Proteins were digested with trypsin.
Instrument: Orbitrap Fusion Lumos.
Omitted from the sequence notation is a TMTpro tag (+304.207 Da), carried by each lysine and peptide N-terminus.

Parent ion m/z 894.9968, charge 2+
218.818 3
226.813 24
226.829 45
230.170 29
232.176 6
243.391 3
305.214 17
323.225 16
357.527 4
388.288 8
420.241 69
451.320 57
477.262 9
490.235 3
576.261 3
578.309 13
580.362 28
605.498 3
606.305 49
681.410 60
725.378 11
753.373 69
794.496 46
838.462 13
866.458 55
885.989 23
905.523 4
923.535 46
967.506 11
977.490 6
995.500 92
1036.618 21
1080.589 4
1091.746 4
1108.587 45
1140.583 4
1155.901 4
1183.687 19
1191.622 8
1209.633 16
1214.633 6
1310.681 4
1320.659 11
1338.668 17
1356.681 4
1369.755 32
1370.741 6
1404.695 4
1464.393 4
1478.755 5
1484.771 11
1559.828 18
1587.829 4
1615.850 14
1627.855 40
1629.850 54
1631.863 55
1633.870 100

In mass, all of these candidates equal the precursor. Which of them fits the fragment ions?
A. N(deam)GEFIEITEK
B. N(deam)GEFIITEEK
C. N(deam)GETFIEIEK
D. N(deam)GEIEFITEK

N(deam)GEFIEITEK, choice A. A count of matched b and y ions gives 17 for A, 14 for B, 10 for C and 13 for D.

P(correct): 0.99
Assignments: y1 = 451.320; y2 = 580.362; y3 = 681.410; y4 = 794.496; y5 = 923.535; y6 = 1036.618; y7 = 1183.687; y9 = 1369.755; b1 = 420.241; b2 = 477.262; b3 = 606.305; b4 = 753.373; b5 = 866.458; b6 = 995.500; b7 = 1108.587; b8 = 1209.633; b9 = 1338.668; y5-H2O = 905.523; b6-H2O = 977.490; b8-H2O = 1191.622; b9-H2O = 1320.659; a3 = 578.309; a4 = 725.378; a5 = 838.462; a6 = 967.506; a7 = 1080.589; a9 = 1310.681; parent-H2O++ = 885.989; whole tag = 305.214